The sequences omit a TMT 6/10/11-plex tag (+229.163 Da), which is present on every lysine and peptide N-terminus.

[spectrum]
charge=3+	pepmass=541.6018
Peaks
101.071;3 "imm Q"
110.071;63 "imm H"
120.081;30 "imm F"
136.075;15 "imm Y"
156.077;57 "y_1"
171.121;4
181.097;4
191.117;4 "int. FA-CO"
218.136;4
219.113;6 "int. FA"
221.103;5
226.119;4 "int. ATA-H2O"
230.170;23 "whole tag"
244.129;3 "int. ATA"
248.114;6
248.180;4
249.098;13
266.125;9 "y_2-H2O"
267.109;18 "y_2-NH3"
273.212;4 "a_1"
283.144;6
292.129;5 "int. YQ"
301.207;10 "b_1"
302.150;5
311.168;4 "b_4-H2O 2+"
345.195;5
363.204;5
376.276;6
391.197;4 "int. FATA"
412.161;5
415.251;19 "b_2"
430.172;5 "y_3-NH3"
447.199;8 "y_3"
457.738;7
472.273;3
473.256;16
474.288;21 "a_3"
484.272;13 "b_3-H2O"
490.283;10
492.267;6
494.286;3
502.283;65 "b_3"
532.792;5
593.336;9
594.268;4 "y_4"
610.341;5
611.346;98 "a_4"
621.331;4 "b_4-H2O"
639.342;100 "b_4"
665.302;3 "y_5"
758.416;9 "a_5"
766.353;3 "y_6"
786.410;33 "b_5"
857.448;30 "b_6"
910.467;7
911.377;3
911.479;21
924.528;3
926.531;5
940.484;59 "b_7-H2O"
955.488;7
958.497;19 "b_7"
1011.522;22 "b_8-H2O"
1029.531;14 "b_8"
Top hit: ANSHFATAFYQH (secure, 99%)
Chemical formula: C72[13C]4H104N19[15N]O20
Monoisotopic mass: 1621.7840 Da
Explained intensity: 81%
Bond coverage: 10 of 11
Order not shown by the fragments: Y10-Q11

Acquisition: The sample was taken from Canis lupus familiaris. APEX2 biotin-phenol labelling, SP3 digestion with trypsin, TMT10plex labelling, high-pH fractionation into 6 fractions, nanoLC on Orbitrap Fusion Lumos, data-dependent acquisition. Experimental condition: strain: MDCK-II. The enzyme used for digestion was trypsin. The instrument was Orbitrap Fusion Lumos.